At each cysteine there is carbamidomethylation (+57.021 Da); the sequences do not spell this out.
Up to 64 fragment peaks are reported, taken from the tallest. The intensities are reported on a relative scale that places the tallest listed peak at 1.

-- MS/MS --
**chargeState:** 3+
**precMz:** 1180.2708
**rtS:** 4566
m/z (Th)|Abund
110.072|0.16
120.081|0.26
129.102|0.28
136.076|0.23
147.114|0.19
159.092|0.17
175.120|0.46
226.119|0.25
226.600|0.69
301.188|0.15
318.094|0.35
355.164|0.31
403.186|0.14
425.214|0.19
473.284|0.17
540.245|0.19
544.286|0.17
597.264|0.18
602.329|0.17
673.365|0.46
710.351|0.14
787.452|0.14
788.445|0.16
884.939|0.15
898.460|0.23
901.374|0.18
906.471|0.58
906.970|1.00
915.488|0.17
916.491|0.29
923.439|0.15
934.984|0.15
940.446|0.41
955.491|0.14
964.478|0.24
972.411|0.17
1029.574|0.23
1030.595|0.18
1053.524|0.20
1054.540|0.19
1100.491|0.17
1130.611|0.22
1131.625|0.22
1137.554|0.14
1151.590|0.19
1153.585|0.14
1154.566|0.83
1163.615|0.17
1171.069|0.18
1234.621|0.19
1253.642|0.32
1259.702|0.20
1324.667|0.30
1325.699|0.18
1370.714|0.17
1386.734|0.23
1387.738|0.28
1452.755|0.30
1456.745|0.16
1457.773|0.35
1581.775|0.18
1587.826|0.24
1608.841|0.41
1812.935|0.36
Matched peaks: 175.120 -> y1; 425.214 -> y3; 540.245 -> y4; 597.264 -> y5; 710.351 -> y6; 940.446 -> y8; 1053.524 -> y9; 1154.566 -> y10; 1253.642 -> y11; 1324.667 -> y12; 1452.755 -> y14; 1581.775 -> y15; 1234.621 -> b11; 1137.554 -> y10-17; 120.081 -> imm. F; 136.076 -> imm. Y
Matches:
  LKEFETTLNGTPQDQAALEGAAVTLTELGDYSR	0.90
Mods: none
Elemental formula: C153H244N40O56
Mass error: +12.2 ppm
Bond coverage: 13 of 32
Residues whose order the peaks leave open: L1-T11, P12-L18, G20-A21, T26-E27, Y31-S32

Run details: Biological source: Arabidopsis thaliana. Sample details: strain: Col-0; genotype: wild type; treatment: 15N metabolic labelling. Enzyme used for proteolysis: trypsin. The measurements used Orbitrap Exploris 240 as the mass spectrometer and HCD for fragmentation.